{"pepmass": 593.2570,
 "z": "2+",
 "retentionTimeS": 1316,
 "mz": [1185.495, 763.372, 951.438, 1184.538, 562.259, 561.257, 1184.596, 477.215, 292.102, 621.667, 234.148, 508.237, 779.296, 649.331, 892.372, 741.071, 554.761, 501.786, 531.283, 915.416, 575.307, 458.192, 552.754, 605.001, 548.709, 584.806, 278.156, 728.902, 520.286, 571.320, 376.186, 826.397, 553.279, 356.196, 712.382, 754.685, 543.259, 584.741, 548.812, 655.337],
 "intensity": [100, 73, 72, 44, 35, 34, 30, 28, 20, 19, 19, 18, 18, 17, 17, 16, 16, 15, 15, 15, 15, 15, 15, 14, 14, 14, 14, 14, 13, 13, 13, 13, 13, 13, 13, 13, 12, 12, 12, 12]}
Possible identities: {"SM[Oxidation]GMNLGNMSK": "near certain"}
Chemical formula: C45H80N14O17S3 | Matched intensity: 28% | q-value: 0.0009 | Neutral mass: 1184.499 Da | Termini: one end was not made by the enzyme | Residues whose order the peaks leave open: S1-M2, L6-M9, S10-K11
Peak labels:
| m/z | ion |
|---|---|
| 234.15 | y2 |
| 292.10 | b3 |
| 561.26 | parent-64^2 |
| 584.74 | parent-17^2 |
| 649.33 | y6 |
| 763.37 | y7 |
| 951.44 | y9 |

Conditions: Organism: Arabidopsis thaliana. The proteins had been digested by trypsin. Data acquired on timsTOF Pro 2.